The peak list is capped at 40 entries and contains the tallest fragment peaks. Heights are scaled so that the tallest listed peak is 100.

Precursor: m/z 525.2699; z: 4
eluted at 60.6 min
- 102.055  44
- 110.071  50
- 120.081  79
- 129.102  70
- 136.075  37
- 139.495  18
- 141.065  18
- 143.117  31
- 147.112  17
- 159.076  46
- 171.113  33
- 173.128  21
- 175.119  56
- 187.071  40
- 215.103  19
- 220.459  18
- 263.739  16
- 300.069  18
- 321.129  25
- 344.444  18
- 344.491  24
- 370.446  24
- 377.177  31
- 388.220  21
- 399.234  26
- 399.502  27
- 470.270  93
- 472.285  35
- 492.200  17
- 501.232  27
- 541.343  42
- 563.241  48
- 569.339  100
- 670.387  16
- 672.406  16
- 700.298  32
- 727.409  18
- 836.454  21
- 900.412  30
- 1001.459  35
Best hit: RIEAVTGEGAITTVHADSDR
Confidence in the match: 99%
PTMs: none; Theoretical neutral mass: 2097.0451 Da; Mass error: +2.6 ppm; Share of listed intensity explained: 61%; Order not shown by the fragments: R1-E3, E8-I11, T13-V14, S18-D19
Assigned peaks: 102.055: imm E, 110.071: imm H, 141.065: int TG-H2O, 143.117: int AV-CO, 159.076: int TG, 171.113: int AV, 175.119: y1, 187.071: int GE, 377.177: y3, 399.234: b3, 470.270: b4, 492.200: y4, 501.232: y9(2+), 541.343: a5, 563.241: y5, 569.339: b5, 670.387: b6, 700.298: y6, 727.409: b7, 900.412: y8, 1001.459: y9

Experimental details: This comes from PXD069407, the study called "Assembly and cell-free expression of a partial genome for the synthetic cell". The sample: material: cell-free expression reaction (PURE system); time: 16 h at 37 °C; extract: tryptic digest. The protein sample was treated with trypsin for digestion. Instrument | Q Exactive.